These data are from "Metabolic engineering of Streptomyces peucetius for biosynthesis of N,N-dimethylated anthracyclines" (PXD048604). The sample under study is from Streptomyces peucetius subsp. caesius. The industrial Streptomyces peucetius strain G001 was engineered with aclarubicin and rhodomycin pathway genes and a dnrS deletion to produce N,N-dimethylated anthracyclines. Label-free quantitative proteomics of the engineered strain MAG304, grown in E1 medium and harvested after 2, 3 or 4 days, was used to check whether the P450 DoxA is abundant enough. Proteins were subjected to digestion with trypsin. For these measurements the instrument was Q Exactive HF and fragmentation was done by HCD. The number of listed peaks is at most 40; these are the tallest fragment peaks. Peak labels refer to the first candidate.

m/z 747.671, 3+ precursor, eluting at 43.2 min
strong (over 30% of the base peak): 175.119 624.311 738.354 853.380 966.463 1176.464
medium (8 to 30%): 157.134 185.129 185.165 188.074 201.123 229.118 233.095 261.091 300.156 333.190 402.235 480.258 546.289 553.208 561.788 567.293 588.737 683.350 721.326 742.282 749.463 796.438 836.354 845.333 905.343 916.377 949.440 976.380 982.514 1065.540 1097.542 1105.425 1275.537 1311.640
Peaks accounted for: y1 +R (175.119), y3 +GT (333.190), y4 +F (480.258), y5 +S (567.293), y6 +G (624.311), y7 +N (738.354), y8 +D (853.380), y9 +I (966.463), y10 +V (1065.540), b2 +ME (261.091), b6 (742.282), b7 +Y (905.343), b8 +A (976.380), b9 +E (1105.425), b10 +A (1176.464), b10^2+ (588.737), b11 +V (1275.537), y7-17 (721.326), y8-17 (836.354), y9-17 (949.440), a2 (233.095), ID-28 internal (201.123), ID internal (229.118), EAV internal (300.156)
First choice: MENETHYAEAVIDNGSFGTR, 99%
Modified residues: none
Formula: C94H141N27O35S
Explained intensity: 75%
Cleavages seen: 14 of 19
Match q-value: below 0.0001
Order not fixed by the main ion series: M1-E2, N3-H6, G18-T19